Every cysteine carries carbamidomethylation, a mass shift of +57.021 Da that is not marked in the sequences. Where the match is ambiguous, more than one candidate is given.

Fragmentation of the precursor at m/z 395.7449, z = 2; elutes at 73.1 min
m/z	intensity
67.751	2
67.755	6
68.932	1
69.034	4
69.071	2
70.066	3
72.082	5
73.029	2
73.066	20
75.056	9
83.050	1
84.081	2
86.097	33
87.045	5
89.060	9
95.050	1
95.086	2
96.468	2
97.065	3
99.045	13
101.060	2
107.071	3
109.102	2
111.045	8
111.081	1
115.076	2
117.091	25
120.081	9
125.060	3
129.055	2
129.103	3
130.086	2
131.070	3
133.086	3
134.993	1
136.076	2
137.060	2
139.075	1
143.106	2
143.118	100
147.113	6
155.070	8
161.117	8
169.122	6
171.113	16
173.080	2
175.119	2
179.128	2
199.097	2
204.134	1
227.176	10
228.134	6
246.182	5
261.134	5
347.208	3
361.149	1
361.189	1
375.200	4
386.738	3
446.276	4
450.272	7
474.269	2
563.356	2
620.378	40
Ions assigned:
147.11 → y1 +K
246.18 → y2 +V
450.27 → y4 +GF
563.36 → y5 +L
620.38 → y6 +G
171.11 → b2 +GI
228.13 → b3 +G
129.10 → y1-H2O
130.09 → y1-NH3
143.12 → a2
386.74 → p-H2O 2+
72.08 → Imm-V
84.08 → Imm-K-NH3
86.10 → Imm-L/I
120.08 → Imm-F
Best match: GIGLGFVK
Assignment confidence: 0.98
Also possible: none
Chemical formula: C38H63N9O9
Calculated mass: 789.4749 Da
Error: +0.5 ppm
Matched intensity: 53%
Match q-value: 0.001
Measured neutral mass: 789.475 Da
Stretches of unproven order: G1-I2, G5-F6

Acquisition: The study's record names Caenorhabditis briggsae and Pristionchus pacificus. Sample conditions: material: whole animals (gravid adults); genotype: wild type; treatment: IgG control (rabbit IgG); time: adult; extract: immunoprecipitation. The peptides come from proteins digested with trypsin. For these measurements the instrument was Q Exactive Plus and fragmentation was done by HCD.